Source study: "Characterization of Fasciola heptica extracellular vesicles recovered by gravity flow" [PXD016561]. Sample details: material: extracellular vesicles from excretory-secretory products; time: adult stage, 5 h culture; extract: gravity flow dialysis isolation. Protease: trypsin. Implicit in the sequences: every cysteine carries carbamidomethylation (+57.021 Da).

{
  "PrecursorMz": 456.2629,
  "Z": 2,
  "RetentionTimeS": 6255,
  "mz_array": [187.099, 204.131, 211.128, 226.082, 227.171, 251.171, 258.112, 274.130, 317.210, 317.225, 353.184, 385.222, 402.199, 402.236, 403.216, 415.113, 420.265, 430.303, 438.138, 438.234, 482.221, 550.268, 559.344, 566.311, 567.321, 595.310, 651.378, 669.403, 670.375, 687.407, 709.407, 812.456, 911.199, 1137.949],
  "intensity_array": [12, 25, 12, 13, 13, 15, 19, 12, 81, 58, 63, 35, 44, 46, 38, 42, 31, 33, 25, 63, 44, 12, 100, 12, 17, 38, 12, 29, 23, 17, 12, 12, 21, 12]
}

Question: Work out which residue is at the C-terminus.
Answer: K = lysine.

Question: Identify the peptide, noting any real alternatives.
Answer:
#1 (pyro)-QIQEILGK - 99%

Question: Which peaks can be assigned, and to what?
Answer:
* 204.131 = y2
* 353.184 = b3
* 430.303 = y4
* 482.221 = b4
* 559.344 = y5
* 595.310 = b5
* 669.403 = y6-H2O
* 670.375 = y6-NH3
* 687.407 = y6

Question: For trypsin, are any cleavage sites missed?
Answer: No, none.